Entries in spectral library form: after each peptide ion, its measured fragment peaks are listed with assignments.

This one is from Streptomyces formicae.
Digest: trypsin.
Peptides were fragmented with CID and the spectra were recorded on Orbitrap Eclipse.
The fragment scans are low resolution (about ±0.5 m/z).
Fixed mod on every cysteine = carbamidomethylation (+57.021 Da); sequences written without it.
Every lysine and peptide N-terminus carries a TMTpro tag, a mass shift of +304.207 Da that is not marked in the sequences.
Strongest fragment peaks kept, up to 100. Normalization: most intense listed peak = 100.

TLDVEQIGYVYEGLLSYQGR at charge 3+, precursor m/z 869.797
1) 1505.85:4%
2) 1504.76:3% y13
3) 1424.72:5%
4) 1423.80:19%
5) 1422.78:17% b10
6) 1325.67:3%
7) 1324.71:14% b9 iso1
8) 1323.69:16% b9
9) 1285.63:6%
10) 1284.68:5% y11
11) 1223.62:5%
12) 1218.11:7%
13) 1217.60:8% b19^2
14) 1196.65:3%
15) 1189.58:3%
16) 1189.10:4%
17) 1187.64:7%
18) 1186.61:19% y10 iso1
19) 1185.62:20% y10
20) 1168.61:5% y10-NH3
21) 1161.67:8% b8 iso1
22) 1160.64:9% b8
23) 1116.59:14%
24) 1116.08:20%
25) 1115.55:6%
26) 1105.59:3%
27) 1104.64:15% b7 iso1
28) 1103.66:21% b7
29) 1044.09:33%
30) 1043.57:61%
31) 1043.08:20% b16^2
32) 1035.12:7%
33) 1034.53:12%
34) 1034.02:5%
35) 1029.54:3%
36) 1023.55:9% y9 iso1
37) 1022.58:11% y9
38) 1018.60:4%
39) 1000.61:49%
40) 1000.06:100%
41) 999.54:32% b15^2
42) 991.51:10% b6 iso1
43) 990.60:12% b6
44) 944.06:35%
45) 943.51:91%
46) 943.04:37% b14^2
47) 942.64:3%
48) 929.46:3%
49) 895.38:3%
50) 894.46:20%
51) 893.51:26% y8
52) 887.46:14%
53) 886.95:33% b13^2
54) 886.43:20%
55) 853.00:3%
56) 852.30:6%
57) 849.56:3%
58) 843.85:4%
59) 837.49:6%
60) 836.50:8% y7
61) 835.37:7%
62) 834.70:4%
63) 818.03:3%
64) 817.51:6%
65) 812.86:3%
66) 809.26:3%
67) 794.01:23%
68) 793.34:9% b11^2
69) 779.97:10%
70) 753.20:4%
71) 734.45:4% b4 iso1
72) 733.50:8% b4
73) 730.49:8%
74) 724.45:16%
75) 723.43:31% y6
76) 712.55:53%
77) 711.88:35% b10^2
78) 663.46:8%
79) 662.90:24%
80) 662.38:23% b9^2
81) 651.39:3%
82) 634.46:6% b3
83) 612.31:6%
84) 611.32:39% y5 iso1
85) 610.34:97% y5
86) 594.28:4%
87) 593.34:4%
88) 592.20:3%
89) 582.06:3%
90) 581.40:16%
91) 580.86:27% b8^2
92) 552.96:6%
93) 552.32:12% b7^2
94) 524.29:21% y4 iso1
95) 523.29:59% y4
96) 495.73:4%
97) 451.33:4%
98) 431.74:4%
99) 360.25:10% y3
100) 350.11:5%
Confidence: probable, 90%

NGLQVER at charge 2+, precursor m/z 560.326
1) 993.44:4%
2) 991.45:3%
3) 990.52:7%
4) 989.43:5%
5) 988.48:5%
6) 966.58:4%
7) 965.52:58%
8) 964.52:52%
9) 963.50:85%
10) 962.47:100%
11) 961.47:49%
12) 960.49:29%
13) 959.49:89%
14) 958.48:28%
15) 947.20:3%
16) 946.46:5% b6 iso1
17) 945.55:89% b6
18) 944.51:4%
19) 928.46:3% b6-NH3
20) 917.45:3%
21) 891.35:1%
22) 890.49:16%
23) 888.42:4%
24) 887.39:3%
25) 817.34:1% b5 iso1
26) 816.48:30% b5
27) 815.81:1%
28) 815.44:4%
29) 799.42:3%
30) 798.38:3%
31) 788.60:2%
32) 788.28:1%
33) 780.50:1%
34) 759.89:1%
35) 718.34:2% b4 iso1
36) 717.43:43% b4
37) 716.44:1%
38) 701.40:14% y6
39) 700.35:1%
40) 689.37:2%
41) 644.60:2%
42) 644.26:2%
43) 589.33:21% b3
44) 554.50:1%
45) 552.35:3%
46) 551.79:66% p-H2O^2
47) 551.26:24%
48) 542.87:3%
49) 542.37:2%
50) 539.38:8%
51) 537.31:2%
52) 531.15:6%
53) 530.58:5%
54) 525.44:3%
55) 524.97:7%
56) 524.55:3%
57) 521.17:1%
58) 514.23:2%
59) 513.16:1%
60) 497.80:3%
61) 496.26:1%
62) 485.71:1%
63) 476.24:8% b2
64) 459.15:1%
65) 419.29:11% b1
66) 408.81:3%
67) 403.21:4% y3
68) 391.17:1%
69) 386.15:9% y3-NH3
70) 368.20:3%
71) 359.11:8%
72) 350.21:2%
73) 305.19:2%
74) 304.15:3% y2
75) 295.18:4%
76) 287.13:6% y2-NH3
77) 281.09:2%
78) 269.09:6%
79) 241.11:1%
80) 232.21:1%
81) 230.15:5%
82) 229.13:1%
83) 226.10:1%
84) 201.10:1%
85) 175.05:17% y1
Confidence: confident, 99%